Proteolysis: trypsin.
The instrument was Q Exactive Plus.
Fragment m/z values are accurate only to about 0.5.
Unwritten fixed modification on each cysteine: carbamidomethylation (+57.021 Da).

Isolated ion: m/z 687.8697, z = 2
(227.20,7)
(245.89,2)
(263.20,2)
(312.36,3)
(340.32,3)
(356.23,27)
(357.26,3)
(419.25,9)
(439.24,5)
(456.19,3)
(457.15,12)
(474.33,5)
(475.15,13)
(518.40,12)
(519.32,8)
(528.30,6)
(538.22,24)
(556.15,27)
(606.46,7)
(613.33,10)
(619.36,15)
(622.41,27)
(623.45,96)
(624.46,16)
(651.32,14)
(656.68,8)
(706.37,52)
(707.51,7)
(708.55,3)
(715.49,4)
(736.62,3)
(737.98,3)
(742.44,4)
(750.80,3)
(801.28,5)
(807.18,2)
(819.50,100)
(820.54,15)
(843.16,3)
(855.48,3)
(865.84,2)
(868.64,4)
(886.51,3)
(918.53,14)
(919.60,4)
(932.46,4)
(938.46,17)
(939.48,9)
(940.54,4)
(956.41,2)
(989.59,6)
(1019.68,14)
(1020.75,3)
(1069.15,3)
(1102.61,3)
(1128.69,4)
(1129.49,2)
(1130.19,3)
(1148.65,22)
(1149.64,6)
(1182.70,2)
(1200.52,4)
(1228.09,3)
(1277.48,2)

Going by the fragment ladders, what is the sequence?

The 2+ precursor at m/z 687.8697 corresponds to a neutral mass of 1373.725 Da.

With water plus a proton (19.018) as the starting point, the y ladder from the C-terminus reads:
y(n) 419.25: +400.23 = a gap, left open
y(n) 518.40: +99.15 = V
y(n) 619.36: +100.96 = T
y(n) 706.37: +87.01 = S
y(n) 819.50: +113.13 = L/I
y(n) 918.53: +99.03 = V
y(n) 1019.68: +101.15 = T
y(n) 1148.65: +128.97 = E
Last y -> MH+ (whole peptide): 226.08 = maybe E + P, or L/I + L/I; order not shown

b series, N-terminal end first, starting from the mass of a proton (1.007):
b2 227.20: +226.19 = maybe E + P, or L/I + L/I; order not shown
b3 356.23: +129.03 = E
b4 457.15: +100.92 = T
b5 556.15: +99.00 = V
b(n) 956.41: +400.26 = a gap, left open
b(n) 1200.52: +244.11 = maybe D + E, or F + P, or L/I + M, or M(+15.99) + P; order not shown
Difference between MH+ less water and the last b ion: 156.20 = R

These steps get as far as [226.19 Da]ETVLSTV[244.11 Da]R, leaving the gaps open. L stands for leucine or isoleucine, which have the same mass.

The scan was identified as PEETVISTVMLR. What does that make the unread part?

- PE: calculated 226.095, observed 226.19
- ML: calculated 244.125, observed 244.11
The whole peptide comes to 1373.722 Da, against 1373.725 measured.

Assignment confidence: almost certain, 99%
Annotation: 227.20 b(2)+, 356.23 b(3)+, 357.26 b(3)+ M+1, 419.25 y(3)+, 439.24 b(4)-H2O+, 457.15 b(4)+, 518.40 y(4)+, 528.30 a(5)+, 538.22 b(5)-H2O+, 556.15 b(5)+, 619.36 y(5)+, 651.32 b(6)-H2O+, 706.37 y(6)+, 707.51 y(6)+ M+1, 819.50 y(7)+, 820.54 y(7)+ M+1, 918.53 y(8)+, 919.60 y(8)+ M+1, 938.46 b(9)-H2O+, 939.48 b(9)-H2O+ M+1, 956.41 b(9)+, 1019.68 y(9)+, 1020.75 y(9)+ M+1, 1148.65 y(10)+, 1149.64 y(10)+ M+1, 1182.70 b(11)-H2O+, 1200.52 b(11)+